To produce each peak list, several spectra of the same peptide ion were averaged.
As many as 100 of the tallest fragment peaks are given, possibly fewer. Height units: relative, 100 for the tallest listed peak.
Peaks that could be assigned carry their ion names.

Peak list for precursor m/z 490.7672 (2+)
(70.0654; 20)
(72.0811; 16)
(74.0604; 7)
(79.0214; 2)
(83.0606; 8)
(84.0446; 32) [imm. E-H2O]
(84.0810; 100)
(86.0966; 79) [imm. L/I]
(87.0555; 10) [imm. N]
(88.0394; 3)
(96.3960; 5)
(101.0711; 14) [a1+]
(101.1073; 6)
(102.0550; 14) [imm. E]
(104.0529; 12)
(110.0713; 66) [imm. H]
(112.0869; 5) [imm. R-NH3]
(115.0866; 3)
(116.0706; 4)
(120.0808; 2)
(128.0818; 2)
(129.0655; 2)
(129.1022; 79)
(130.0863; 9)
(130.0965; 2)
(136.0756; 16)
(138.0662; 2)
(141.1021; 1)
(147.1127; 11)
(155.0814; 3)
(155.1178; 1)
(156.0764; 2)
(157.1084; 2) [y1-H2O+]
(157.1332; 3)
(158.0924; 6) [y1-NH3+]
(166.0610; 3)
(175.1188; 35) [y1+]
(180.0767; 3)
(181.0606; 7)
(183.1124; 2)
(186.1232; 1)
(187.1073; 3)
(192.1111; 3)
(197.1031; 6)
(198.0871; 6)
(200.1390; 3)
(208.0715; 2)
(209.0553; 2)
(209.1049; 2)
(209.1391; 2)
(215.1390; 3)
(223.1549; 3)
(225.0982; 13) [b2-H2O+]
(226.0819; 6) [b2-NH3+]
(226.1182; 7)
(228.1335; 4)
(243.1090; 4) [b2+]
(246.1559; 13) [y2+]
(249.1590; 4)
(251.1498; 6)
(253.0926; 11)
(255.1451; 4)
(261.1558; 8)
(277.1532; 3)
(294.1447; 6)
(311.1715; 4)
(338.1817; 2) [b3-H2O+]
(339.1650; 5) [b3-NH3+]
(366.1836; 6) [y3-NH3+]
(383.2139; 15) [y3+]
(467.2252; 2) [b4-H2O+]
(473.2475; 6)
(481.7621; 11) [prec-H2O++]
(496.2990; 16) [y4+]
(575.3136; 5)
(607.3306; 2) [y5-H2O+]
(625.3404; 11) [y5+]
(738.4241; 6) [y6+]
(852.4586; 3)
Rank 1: QNLELHAR (0.99)
Formula: C41H69N15O13
Calculated mass: 979.5199 Da
Share of listed intensity explained: 46%
Bonds covered: 6 of 7
Source protein: Ribosome-associated ATPase (rbbA, P37624)
Order not shown by the fragments: Q1-N2

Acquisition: Sample from Escherichia coli. The data were collected using HCD fragmentation.